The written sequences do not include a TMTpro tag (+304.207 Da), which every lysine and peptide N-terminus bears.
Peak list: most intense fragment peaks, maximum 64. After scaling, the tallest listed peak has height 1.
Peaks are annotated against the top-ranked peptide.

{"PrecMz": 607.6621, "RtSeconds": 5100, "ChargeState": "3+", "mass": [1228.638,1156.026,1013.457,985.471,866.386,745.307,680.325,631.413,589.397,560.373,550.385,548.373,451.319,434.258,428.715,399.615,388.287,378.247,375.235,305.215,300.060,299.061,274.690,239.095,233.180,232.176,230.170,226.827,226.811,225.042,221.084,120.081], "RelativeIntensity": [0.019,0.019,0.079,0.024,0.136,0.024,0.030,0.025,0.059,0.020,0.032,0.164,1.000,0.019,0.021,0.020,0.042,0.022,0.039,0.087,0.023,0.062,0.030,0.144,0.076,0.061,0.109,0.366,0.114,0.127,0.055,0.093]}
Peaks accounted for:
- 120.08: imm(F)
- 274.69: y2++
- 305.22: intact tag
- 434.26: b1
- 451.32: y1
- 548.37: y2
- 680.33: b3
- 866.39: b5
- 1013.46: b6
Best hit: EMDADFLFPK, probability 99%
Mods: only the fixed ones
Precursor mass error: -1.7 ppm
Intensity explained: 52%
Backbone bonds with an ion: 6 of 9
From protein: ABC-type transporter, periplasmic domain (Bd0844, Q6MPK8)
Taxon: Bdellovibrio bacteriovorus
Measured neutral mass: 1819.964 Da
Order not fixed by the main ion series: M2-D3, A4-D5, L7-F8

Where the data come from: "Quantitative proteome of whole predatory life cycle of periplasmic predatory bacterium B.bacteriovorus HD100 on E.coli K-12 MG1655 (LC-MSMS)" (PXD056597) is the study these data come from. Sample source (organism): Bdellovibrio bacteriovorus HD100. Protein digestion was performed with trypsin. The spectra were recorded on Orbitrap Fusion Lumos.